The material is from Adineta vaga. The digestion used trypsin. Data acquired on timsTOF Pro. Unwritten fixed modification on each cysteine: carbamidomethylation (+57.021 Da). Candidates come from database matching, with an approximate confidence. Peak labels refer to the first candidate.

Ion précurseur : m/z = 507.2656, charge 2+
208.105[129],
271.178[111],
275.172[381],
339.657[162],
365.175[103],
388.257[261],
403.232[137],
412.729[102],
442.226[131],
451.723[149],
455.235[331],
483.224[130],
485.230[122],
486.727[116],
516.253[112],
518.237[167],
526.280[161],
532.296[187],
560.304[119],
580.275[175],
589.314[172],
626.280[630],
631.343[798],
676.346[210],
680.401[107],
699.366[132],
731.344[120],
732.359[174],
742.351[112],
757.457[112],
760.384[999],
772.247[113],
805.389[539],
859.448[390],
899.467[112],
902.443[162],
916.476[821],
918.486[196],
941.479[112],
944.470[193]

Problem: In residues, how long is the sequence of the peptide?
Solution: Residue count: 11.

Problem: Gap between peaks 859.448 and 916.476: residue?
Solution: The two peaks differ by 57.028; this matches glycine (G), residue mass 57.021.

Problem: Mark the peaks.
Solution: [(760.384, "y(8)"), (916.476, "y(10)"), (631.343, "y(7)"), (626.280, "b(7)"), (859.448, "y(9)"), (275.172, "y(3)"), (388.257, "y(4)"), (560.304, "y(6)")]

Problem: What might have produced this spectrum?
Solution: PGVEAGDIGAK
P(correct): 99%

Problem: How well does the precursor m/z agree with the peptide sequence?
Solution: The computed m/z is 507.2667; the error is therefore -2.2 ppm.

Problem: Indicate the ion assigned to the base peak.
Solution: Ion y(8) is the peak at m/z 760.384: the last 8 residues (EAGDIGAK), charge 1+.